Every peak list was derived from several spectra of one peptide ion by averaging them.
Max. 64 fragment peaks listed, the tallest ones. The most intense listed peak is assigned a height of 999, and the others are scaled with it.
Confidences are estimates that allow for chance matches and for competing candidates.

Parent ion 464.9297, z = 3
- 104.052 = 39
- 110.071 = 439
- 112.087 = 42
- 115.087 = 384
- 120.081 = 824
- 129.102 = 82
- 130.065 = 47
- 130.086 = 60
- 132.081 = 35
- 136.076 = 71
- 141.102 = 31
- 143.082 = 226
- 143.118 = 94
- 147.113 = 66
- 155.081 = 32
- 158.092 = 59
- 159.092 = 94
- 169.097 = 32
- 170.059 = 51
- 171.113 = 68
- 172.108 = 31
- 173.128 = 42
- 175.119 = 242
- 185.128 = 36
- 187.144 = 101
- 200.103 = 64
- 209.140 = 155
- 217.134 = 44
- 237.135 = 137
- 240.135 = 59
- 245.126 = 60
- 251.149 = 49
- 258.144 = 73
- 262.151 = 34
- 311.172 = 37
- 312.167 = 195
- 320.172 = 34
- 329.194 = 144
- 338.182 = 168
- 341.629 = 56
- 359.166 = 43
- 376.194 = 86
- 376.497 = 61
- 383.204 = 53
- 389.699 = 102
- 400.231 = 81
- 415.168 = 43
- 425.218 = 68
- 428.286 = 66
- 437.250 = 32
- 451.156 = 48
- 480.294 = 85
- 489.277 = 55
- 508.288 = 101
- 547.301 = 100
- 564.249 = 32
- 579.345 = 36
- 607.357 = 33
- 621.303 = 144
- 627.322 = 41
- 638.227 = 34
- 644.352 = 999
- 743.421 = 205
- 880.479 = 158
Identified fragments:
y6+: 644.352
immonium F: 120.081
immonium H: 110.071
a2+: 115.087
y1+: 175.119
b2+: 143.082
y7+: 743.421
y3-NH3+: 312.167
int(SIH): 338.182
y8+: 880.479
int(HV-CO): 209.140
y3+: 329.194
int(HV): 237.135
y5+: 547.301
int(GL-CO): 143.118
int(GLS): 258.144
int(GL): 171.113
b3+: 200.103
int(PF): 245.126
y1-NH3+: 158.092
int(GLS-H2O): 240.135
y4-NH3+: 383.204
int(IH): 251.149
int(PF-CO): 217.134
immonium R-NH3: 112.087
y6-NH3+: 627.322
int(SIH-H2O): 320.172
int(PG): 155.081
int(SIHV): 437.250
int(AP): 169.097
int(AP-CO): 141.102
a3+: 172.108
Likeliest peptide: AAGLSIHVPFAPGR - very high, 99%
Theoretical neutral mass: 1391.7674 Da; Matched intensity: 73%; Cleavages seen: 8 of 13; Protein match: Catalase-peroxidase (katG, P13029); Protein's organism: Escherichia coli

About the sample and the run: The origin of the sample is Escherichia coli. The spectra were recorded with HCD fragmentation.